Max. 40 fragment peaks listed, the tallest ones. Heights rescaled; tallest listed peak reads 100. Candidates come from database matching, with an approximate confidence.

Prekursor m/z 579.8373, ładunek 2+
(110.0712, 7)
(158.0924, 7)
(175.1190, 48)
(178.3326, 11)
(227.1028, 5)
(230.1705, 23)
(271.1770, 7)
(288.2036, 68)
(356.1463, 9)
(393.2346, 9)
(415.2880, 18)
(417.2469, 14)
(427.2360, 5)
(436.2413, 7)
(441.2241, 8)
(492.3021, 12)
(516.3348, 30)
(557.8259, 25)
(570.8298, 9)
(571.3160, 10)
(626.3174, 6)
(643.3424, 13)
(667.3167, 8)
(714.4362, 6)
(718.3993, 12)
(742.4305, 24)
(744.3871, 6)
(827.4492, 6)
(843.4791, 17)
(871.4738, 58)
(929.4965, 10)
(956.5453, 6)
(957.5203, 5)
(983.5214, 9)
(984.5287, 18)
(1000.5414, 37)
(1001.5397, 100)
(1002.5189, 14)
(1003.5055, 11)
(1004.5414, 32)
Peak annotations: 175.1190 = y_1 +R, 288.2036 = y_2 +I, 417.2469 = y_3 +E, 643.3424 = y_5 +PE, 744.3871 = y_6 +T, 415.2880 = b_2 +GK(tmt), 516.3348 = b_3 +T, 742.4305 = b_5 +PE, 871.4738 = b_6 +E, 436.2413 = b_6(2+), 158.0924 = y_1-NH3, 271.1770 = y_2-NH3, 626.3174 = y_5-NH3, 427.2360 = b_6-H2O(2+), 714.4362 = a_5, 843.4791 = a_6, 570.8298 = prec-H2O(2+), 227.1028 = internal PE, 356.1463 = internal PEE, 230.1705 = whole tag
Best hit: GK(tmt)TPEEIR 98%
Formula: C47[13C]4H88N13[15N]O16 | Cleavages seen: 5 of 7 | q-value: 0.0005 | Protein: S-phase kinase-associated protein 1 (SKP1, P63208) | Taxon: Homo sapiens | Neutral mass: 1157.660 Da

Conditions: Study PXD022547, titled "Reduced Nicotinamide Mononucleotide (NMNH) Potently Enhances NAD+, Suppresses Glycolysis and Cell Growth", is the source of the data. Species of origin: Homo sapiens. Recorded for this sample: material: cultured cells. Digestion was done with trypsin. Instrument: Orbitrap Fusion Lumos (fragmentation by HCD).